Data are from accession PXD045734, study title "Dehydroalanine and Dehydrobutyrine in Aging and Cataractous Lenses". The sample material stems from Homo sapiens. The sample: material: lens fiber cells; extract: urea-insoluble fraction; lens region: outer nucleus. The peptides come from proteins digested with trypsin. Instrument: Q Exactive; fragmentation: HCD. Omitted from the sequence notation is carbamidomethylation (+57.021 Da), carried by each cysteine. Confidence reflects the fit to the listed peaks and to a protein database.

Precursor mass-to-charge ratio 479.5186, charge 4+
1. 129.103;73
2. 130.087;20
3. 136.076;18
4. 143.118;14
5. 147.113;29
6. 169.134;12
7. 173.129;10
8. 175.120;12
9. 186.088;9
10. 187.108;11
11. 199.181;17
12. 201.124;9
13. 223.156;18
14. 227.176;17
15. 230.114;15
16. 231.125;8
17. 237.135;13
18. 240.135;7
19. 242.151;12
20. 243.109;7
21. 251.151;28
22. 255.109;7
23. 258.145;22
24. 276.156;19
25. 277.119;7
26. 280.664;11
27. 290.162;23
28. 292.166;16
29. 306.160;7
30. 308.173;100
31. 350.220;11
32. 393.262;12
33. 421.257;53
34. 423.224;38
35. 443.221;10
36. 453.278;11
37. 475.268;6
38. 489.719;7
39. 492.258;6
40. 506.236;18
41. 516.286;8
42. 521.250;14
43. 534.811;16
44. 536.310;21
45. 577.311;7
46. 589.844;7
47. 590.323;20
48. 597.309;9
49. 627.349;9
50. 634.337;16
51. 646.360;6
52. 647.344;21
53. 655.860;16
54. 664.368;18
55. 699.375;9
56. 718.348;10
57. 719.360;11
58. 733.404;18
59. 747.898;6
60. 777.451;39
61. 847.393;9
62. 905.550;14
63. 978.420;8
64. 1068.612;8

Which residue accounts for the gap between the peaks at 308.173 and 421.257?
Gap 113.084: leucine or isoleucine (L/I), residue mass 113.084.

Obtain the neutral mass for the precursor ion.
Evaluating 4 × (m/z − 1.00728) gives 1914.045 Da.

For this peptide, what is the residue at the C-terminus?
Lysine (K)

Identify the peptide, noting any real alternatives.
#1 AVHLPSGGQYKIQIFEK: very high, 99%

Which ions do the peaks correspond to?
y1-H2O at 129.10, y1-NH3 at 130.09, imm Y at 136.08, a2 at 143.12, y1 at 147.11, GQ internal at 186.09, HL-CO internal at 223.16, VH internal at 237.14, IQ internal at 242.15, GGQ internal at 243.11, HL internal at 251.15, y2-H2O at 258.15, y2 at 276.16, FE internal at 277.12, b3-H2O at 290.16, YK internal at 292.17, b3 at 308.17, VHL internal at 350.22, a4 at 393.26, b4 at 421.26, y3 at 423.22, y7^2 at 453.28, y8^2 at 534.81, y4 at 536.31, b16^3 at 590.32, y10^2 at 627.35, y5-H2O at 646.36, y5-NH3 at 647.34, y11^2 at 655.86, y5 at 664.37, y12^2 at 699.38, y13^2 at 747.90, y6 at 777.45, y7 at 905.55, y8 at 1068.61

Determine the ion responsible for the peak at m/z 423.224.
The identity of the m/z 423.224 peak is y3: the last 3 residues (FEK), charge 1+.

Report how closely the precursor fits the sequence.
Using the theoretical m/z of 479.5164, one obtains an error of +4.7 ppm.